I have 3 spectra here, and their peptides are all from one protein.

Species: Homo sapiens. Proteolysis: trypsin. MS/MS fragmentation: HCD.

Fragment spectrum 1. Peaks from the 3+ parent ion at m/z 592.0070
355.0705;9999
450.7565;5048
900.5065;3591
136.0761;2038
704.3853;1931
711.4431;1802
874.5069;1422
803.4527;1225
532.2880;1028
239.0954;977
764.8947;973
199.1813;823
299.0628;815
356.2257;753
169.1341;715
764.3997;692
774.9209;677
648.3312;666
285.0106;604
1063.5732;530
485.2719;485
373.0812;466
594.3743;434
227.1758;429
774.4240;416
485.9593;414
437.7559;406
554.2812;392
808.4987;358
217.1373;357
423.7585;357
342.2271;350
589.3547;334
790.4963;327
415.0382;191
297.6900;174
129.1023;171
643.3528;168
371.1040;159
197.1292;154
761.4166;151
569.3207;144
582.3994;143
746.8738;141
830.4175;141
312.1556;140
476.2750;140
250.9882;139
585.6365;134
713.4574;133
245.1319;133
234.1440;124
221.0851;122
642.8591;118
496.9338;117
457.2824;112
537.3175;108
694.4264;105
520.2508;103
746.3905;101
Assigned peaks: y(2) = 234.1440, y(4) = 476.2750, y(5) = 589.3547, y(6) = 704.3853, y(7) = 803.4527, y(8) = 900.5065, y(8)++ = 450.7565, y(9) = 1063.5732, y(9)++ = 532.2880, y(13)++ = 774.4240, b(2) = 227.1758, b(5) = 582.3994, b(6) = 711.4431, b(6)++ = 356.2257, b(7) = 874.5069, b(7)++ = 437.7559, y(1)-H2O = 129.1023, b(3)-H2O++ = 169.1341, a(2) = 199.1813, internal PV = 197.1292, internal PVD = 312.1556, internal KNIE = 485.2719, internal PVDLE = 554.2812, Imm-Y = 136.0761, y(13)++ 13C = 774.9209
ID: LIKNIEYPVDLEISK
Conf.: 0.99
Next best: none in contention

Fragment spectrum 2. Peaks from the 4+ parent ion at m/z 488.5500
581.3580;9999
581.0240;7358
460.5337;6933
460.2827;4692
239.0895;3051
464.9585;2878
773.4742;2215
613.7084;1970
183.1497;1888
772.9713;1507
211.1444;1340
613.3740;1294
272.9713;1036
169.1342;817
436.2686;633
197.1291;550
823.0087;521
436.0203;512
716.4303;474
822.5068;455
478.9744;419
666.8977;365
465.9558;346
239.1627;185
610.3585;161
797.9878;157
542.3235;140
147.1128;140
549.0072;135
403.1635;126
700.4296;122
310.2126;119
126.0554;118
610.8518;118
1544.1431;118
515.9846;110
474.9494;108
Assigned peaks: y(1) = 147.1128, y(9)++ = 610.3585, y(10)++ = 666.8977, y(11)++ = 716.4303, y(12)++ = 772.9713, y(13)++ = 822.5068, y(14)+++ = 581.0240, y(14)++++ = 436.0203, y(15)+++ = 613.3740, y(15)++++ = 460.2827, b(2) = 211.1444, a(2) = 183.1497, internal PVL = 310.2126, y(14)++++ 13C = 436.2686, y(15)++++ 13C = 460.5337, y(14)+++ 13C = 581.3580, y(15)+++ 13C = 613.7084, y(12)++ 13C = 773.4742, y(13)++ 13C = 823.0087
ID: LPPVLVLHLKRFVYEK
Conf.: 0.90
Next best: none in contention

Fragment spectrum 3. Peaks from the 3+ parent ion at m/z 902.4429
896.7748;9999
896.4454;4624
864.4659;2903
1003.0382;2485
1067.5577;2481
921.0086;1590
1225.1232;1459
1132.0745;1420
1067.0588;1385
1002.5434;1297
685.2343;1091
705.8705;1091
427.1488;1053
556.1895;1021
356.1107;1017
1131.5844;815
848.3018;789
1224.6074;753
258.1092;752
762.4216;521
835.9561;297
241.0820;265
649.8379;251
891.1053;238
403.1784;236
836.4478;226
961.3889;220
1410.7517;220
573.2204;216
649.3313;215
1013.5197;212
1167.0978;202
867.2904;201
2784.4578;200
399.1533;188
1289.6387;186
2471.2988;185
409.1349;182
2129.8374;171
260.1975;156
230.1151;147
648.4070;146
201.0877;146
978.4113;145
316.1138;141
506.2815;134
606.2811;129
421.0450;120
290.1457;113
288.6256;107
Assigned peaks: y(2) = 260.1975, y(8) = 1013.5197, y(11)++ = 649.3313, y(12) = 1410.7517, y(12)++ = 705.8705, y(13)++ = 762.4216, y(14)++ = 835.9561, y(15)++ = 864.4659, y(16)++ = 921.0086, y(17)++ = 1002.5434, y(18)++ = 1067.0588, y(19)++ = 1131.5844, y(20)++ = 1167.0978, y(21)++ = 1224.6074, b(2) = 258.1092, b(5) = 573.2204, b(8) = 978.4113, b(2)-NH3 = 241.0820, b(3)-NH3 = 356.1107, b(4)-NH3 = 427.1488, b(5)-NH3 = 556.1895, b(6)-NH3 = 685.2343, b(7)-NH3 = 848.3018, b(8)-NH3 = 961.3889, a(2) = 230.1151, parent-H2O+++ = 896.4454, parent-NH3+++ = 896.7748, internal AE = 201.0877, internal EDA = 316.1138, y(11)++ 13C = 649.8379, y(17)++ 13C = 1003.0382, y(18)++ 13C = 1067.5577
ID: QEDAEEYLGFILNGLHEEMLNLK
Conf.: 0.99
Next best: none in contention

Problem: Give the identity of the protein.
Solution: Ubiquitin carboxyl-terminal hydrolase 10 (USP10, Q14694).

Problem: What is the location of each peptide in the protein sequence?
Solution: QEDAEEYLGFILNGLHEEMLNLK (521-543), LPPVLVLHLKRFVYEK (678-693), LIKNIEYPVDLEISK (700-714).

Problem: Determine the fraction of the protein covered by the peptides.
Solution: That is 54 of 798 residues, so 7%.